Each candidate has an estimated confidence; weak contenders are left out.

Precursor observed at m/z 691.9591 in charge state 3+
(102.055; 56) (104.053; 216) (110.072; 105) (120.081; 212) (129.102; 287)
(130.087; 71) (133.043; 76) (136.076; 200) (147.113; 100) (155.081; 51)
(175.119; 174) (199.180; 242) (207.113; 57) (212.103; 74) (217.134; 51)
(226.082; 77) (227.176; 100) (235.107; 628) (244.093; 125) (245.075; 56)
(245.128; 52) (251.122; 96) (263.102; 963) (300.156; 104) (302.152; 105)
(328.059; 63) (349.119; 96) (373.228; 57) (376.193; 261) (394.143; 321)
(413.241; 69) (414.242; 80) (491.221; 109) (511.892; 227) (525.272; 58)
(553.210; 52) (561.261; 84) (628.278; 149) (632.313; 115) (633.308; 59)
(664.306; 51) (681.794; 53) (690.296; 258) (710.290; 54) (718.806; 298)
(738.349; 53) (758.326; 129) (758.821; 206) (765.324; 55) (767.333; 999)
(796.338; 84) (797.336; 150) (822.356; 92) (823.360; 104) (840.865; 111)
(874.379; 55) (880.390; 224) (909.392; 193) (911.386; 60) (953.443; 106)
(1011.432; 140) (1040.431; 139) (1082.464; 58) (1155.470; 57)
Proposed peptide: DFMFPGPNQMSGHHDSNR, secure
Molecular formula: C87H124N28O28S2 | Precursor mass error: -1.3 ppm | Bonds covered: 12 of 17 | From protein: Spermatogenesis-associated protein 6 (SPATA6, Q9NWH7) | Measured neutral mass: 2072.855 Da
Identified fragments: {"y1": 175.12, "y3": 376.19, "y4": 491.22, "y5": 628.28, "y7": 822.36, "y8": 909.39, "y9": 1040.43, "y12 2+": 690.30, "y13 2+": 718.81, "y14 2+": 767.33, "y15 2+": 840.87, "b2": 263.10, "b3": 394.14, "y13-NH3 2+": 710.29, "y14-H2O 2+": 758.33, "y14-NH3 2+": 758.82, "a2": 235.11, "int(PG)": 155.08, "int(PN)": 212.10, "int(FP-CO)": 217.13, "int(FP)": 245.13, "int(FPG)": 302.15, "immonium M": 104.05, "immonium H": 110.07, "immonium F": 120.08}

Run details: The material is from Homo sapiens. Cleaved with trypsin. Fragmented using HCD.